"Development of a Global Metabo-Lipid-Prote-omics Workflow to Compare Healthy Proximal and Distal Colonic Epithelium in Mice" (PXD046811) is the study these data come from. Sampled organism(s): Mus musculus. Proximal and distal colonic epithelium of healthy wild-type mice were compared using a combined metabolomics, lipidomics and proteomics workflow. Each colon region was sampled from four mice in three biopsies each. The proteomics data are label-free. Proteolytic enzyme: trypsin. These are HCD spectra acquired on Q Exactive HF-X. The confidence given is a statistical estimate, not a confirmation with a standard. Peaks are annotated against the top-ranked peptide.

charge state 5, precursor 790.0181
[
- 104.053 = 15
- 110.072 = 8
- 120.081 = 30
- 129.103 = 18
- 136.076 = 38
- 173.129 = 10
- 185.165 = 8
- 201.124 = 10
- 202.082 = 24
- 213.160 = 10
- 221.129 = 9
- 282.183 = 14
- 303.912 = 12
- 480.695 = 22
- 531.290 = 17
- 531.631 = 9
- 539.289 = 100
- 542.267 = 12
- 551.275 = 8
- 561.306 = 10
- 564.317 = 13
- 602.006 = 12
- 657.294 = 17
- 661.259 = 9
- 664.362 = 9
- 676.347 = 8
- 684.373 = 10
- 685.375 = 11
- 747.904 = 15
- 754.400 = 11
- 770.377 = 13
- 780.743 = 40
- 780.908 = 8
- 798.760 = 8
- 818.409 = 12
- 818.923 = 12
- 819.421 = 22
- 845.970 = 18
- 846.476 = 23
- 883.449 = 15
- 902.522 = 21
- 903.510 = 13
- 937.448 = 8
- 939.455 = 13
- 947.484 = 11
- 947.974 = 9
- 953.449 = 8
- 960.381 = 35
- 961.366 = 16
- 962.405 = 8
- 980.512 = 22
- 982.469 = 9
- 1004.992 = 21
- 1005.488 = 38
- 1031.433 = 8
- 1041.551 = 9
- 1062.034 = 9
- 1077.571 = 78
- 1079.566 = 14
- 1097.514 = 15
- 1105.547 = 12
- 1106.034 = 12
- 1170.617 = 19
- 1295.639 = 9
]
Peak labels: 542.267 (y5) | 657.294 (y6 +N(+0.98)) | 770.377 (y7 +I) | 883.449 (y8 +I) | 980.512 (y9 +P) | 1077.571 (y10 +P) | 539.289 (y10++) | 1295.639 (y12 +SM) | 754.400 (y14++ +VL) | 551.275 (b4) | 664.362 (b5 +I) | 561.306 (b9++) | 747.904 (b12++ +PLY) | 531.290 (b13+++ +P) | 845.970 (b14++ +V) | 564.317 (b14+++) | 902.522 (b15++ +I) | 602.006 (b15+++) | 1041.551 (b17++ +YD) | 1170.617 (b20++ +SNG) | 780.743 (b20+++) | 129.103 (y1-H2O) | 173.129 (int(LS-CO)) | 185.165 (int(VI-CO)) | 201.124 (int(LS)) | 202.082 (int(SN)) | 213.160 (int(VI)) | 104.053 (imm. M) | 110.072 (imm. H) | 136.076 (imm. Y) | 846.476 (b14++ isotope)
Best candidate: HYLHIIESKPLYPVIYDSNGVVLSMPPIIN(+0.98)GNHSK
Confidence: good, 95%
Mods: deamidation on N30
Calculated mass: 3945.0499 Da
Explained intensity: 58%
Precursor neutral mass: 3945.054 Da
Residues the ladder does not order: H1-H4, I6-K9, P10-Y12, Y16-D17, S18-G20, V22-L23, S24-M25, G31-K35